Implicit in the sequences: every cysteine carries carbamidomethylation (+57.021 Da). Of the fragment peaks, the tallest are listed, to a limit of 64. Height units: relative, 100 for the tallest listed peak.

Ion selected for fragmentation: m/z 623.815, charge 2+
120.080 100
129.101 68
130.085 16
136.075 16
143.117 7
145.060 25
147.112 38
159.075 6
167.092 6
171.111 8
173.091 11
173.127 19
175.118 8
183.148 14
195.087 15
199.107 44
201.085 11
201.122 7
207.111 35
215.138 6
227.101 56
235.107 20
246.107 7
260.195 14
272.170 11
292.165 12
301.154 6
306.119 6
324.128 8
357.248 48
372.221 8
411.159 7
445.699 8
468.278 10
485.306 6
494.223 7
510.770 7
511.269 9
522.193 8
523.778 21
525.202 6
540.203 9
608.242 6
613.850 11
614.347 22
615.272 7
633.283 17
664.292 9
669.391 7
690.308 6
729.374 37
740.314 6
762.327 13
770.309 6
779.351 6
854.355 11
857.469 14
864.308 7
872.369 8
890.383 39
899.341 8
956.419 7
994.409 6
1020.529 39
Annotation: 147.112 y1 +K, 260.195 y2 +L, 357.248 y3 +P, 485.306 y4 +Q, 614.347 y5 +E, 729.374 y6 +D, 857.469 y7 +K, 1020.529 y8 +Y, 510.770 y8(2+), 227.101 b2 +(+26)-AE, 633.283 b5 +YKD, 762.327 b6 +E, 890.383 b7 +Q, 445.699 b7(2+), 494.223 b8(2+) +P, 129.101 y1-H2O, 130.085 y1-NH3, 468.278 y4-NH3, 615.272 b5-H2O, 872.369 b7-H2O, 199.107 a2, 292.165 int(YK), 136.075 Imm-Y
Top candidate: (+26)-AEYKDEQPLK
ID confidence: very likely
Calculated mass: 1245.6241 Da; Explained intensity: 52%; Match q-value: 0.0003; Protein match: Adenosylhomocysteinase (ahcY, A5FJK3); Taxon: Flavobacterium johnsoniae; Residues whose order the peaks leave open: A1-E2

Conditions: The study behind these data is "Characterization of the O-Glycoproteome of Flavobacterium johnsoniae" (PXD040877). Sample: Flavobacterium johnsoniae UW101. Proteolysis was carried out with trypsin. Spectra from Orbitrap Fusion Lumos.